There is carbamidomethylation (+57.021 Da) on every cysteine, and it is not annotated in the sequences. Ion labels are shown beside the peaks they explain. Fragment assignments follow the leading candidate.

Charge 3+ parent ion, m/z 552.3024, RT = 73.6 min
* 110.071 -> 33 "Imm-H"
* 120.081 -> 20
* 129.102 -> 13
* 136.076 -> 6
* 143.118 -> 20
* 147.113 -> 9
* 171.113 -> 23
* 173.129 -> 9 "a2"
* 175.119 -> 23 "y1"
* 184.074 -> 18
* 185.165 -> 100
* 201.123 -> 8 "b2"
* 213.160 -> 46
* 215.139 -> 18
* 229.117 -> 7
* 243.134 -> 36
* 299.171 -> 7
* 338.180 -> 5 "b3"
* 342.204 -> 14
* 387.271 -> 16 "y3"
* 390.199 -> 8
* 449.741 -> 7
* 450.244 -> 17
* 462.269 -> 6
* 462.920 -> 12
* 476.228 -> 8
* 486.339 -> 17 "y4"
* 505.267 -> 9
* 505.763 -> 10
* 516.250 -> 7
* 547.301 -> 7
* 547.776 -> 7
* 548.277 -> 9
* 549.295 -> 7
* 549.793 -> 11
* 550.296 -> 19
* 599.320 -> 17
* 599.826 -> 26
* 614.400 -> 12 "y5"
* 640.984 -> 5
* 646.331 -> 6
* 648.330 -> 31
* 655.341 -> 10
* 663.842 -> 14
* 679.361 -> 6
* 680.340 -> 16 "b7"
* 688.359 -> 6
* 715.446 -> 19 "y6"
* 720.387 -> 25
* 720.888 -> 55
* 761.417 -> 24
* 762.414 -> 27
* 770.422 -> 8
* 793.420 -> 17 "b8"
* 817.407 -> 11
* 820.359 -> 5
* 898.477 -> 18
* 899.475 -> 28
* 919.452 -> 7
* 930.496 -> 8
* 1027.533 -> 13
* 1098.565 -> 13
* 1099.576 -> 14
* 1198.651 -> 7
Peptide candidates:
1) SIHGVGELM[Oxidation]TQVVLR	0.99
Modifications: oxidation on M9
Molecular formula: C71H123N21O22S
Theoretical neutral mass: 1653.8872 Da
Neutral mass: 1653.885 Da
Stretches of unproven order: S1-I2, G4-E7, V13-L14
Likely also present: LVLEVAQHLGESTVR [z=3] - b2 (213.160) | y4 (462.269) | y6 (648.330) | y7 (761.417) | y8 (898.477)

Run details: The study covers Homo sapiens and Mus musculus. Conditions of this sample: strain: C57BL/6; material: cerebellum; genotype: Sacs knockout; extract: whole tissue lysate (8 M urea); method: Orbitrap Exploris 480. Protease: trypsin. Fragmentation type: HCD.